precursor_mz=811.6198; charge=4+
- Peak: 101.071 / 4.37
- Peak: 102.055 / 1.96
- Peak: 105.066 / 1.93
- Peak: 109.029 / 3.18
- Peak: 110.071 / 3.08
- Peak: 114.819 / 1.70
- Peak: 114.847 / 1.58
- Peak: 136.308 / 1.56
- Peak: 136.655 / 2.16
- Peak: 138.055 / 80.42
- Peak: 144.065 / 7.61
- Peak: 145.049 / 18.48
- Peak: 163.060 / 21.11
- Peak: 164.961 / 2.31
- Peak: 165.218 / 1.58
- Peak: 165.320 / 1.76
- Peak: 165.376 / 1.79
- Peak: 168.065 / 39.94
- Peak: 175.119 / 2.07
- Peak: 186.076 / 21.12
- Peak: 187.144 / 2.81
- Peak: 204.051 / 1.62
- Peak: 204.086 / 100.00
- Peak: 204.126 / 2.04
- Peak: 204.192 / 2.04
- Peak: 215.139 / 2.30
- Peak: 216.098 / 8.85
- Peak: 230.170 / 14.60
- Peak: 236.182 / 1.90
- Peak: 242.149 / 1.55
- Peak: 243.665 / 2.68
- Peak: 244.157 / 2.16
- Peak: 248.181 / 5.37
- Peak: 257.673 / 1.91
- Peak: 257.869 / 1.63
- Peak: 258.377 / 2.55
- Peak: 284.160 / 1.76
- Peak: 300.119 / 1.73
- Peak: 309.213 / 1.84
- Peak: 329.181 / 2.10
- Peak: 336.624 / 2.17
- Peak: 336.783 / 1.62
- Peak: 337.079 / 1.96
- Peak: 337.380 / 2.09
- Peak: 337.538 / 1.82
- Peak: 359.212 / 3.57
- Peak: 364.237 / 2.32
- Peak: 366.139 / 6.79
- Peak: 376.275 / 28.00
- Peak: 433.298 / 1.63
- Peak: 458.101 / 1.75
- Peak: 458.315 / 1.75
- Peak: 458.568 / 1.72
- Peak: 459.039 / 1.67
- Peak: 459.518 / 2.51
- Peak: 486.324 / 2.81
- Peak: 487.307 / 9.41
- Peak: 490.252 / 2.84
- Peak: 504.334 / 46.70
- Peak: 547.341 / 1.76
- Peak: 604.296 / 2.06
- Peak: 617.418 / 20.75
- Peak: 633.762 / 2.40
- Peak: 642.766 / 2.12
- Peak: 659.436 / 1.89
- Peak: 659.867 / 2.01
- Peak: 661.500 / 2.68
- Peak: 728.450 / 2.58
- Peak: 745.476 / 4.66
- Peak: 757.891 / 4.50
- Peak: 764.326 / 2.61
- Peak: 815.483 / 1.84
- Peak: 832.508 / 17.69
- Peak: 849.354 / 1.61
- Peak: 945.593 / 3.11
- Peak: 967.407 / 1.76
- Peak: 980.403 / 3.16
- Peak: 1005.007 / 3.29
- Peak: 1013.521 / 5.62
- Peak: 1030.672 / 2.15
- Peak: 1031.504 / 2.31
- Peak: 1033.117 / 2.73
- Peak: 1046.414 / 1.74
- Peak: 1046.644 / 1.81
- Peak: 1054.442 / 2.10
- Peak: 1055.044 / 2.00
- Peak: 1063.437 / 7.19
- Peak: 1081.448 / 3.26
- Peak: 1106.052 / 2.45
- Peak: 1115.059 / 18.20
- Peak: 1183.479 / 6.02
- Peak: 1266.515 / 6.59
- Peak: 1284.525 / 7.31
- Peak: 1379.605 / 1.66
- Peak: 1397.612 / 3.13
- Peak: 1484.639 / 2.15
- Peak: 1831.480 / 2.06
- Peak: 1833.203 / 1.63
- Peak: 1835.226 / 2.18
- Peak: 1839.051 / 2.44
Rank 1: (+229.16)-EMN(+1216.42)C(+57.02)SETISQIQK(+229.16) selected as M+1 - 0.90
Chemical formula: C124[13C]8H222N22[15N]2O64S2; Calculated monoisotopic mass: 3241.4505 Da; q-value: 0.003
Peak identities: 204.086 ox HexNAc | 138.055 ox HexNAc fragment | 504.334 y2 | 168.065 ox HexNAc-2H2O | 376.275 y1 | 186.076 ox HexNAc-H2O | 617.418 y3 | 1115.059 Y1++ | 832.508 y5 | 230.170 intact tag | 487.307 y2-NH3 | 216.098 internal-SQ | 144.065 ox HexNAc fragment | 1063.437 b7-H2O | 366.139 ox HexHexNAc | 1013.521 Y0++ | 745.476 y4 | 101.071 imm Q | 359.212 b1 | 1081.448 b7 | 980.403 b6 | 945.593 y6 | 490.252 b2 | 486.324 y2-H2O | 187.144 internal-TI-CO | 764.326 b4 | 728.450 y4-NH3 | 215.139 internal-TI | 244.157 y2-NH3++ | 329.181 internal-ISQ | 604.296 b3 | 102.055 imm E | 309.213 y3++ | 815.483 y5-NH3 | 1046.644 y7 | 242.149 internal-QI

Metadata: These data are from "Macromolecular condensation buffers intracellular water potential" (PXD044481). The material is from Mus musculus. Lysis in urea, Lys-C/trypsin digestion, TMT10plex labelling, pooled, basic pH reverse-phase fractionation into 18 fractions, nanoLC-MS/MS on Q Exactive Plus, data-dependent acquisition. Experimental condition: material: primary lung fibroblasts; tmt channels: control, hypoosmotic, hyperosmotic, low temperature, high temperature (duplicates) mixed in one run. The proteins had been digested by trypsin. Peptides were fragmented with HCD.